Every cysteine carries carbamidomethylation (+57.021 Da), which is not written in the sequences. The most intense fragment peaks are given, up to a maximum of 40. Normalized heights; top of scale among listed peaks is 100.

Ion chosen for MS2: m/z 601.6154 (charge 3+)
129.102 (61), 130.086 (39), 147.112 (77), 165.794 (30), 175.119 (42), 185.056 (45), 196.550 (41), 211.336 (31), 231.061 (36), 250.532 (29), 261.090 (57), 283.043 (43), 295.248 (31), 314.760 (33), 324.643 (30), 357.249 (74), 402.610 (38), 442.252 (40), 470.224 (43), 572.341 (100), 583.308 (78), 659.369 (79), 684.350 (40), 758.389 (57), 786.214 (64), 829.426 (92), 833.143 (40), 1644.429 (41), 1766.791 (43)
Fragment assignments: [(129.102, "y1-H2O"), (130.086, "y1-NH3"), (147.112, "y1"), (357.249, "y3"), (470.224, "b4"), (572.341, "y6"), (583.308, "b5"), (659.369, "y7"), (684.350, "b6")]
Assignment: KPDEITDDDDSGSAPLK (confidence 90%)
PTMs: none; Molecular formula: C74H119N19O33; Error: +1.4 ppm; Matched intensity: 41%; Bonds covered: 7 of 16; Taxon: Sparus aurata; Measured neutral mass: 1801.824 Da; Order not fixed by the main ion series: K1-E4, G12-A14, P15-L16

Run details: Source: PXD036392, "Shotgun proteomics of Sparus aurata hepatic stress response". The sample material stems from Sparus aurata. The peptides come from proteins digested with trypsin. Which instrument? Q Exactive.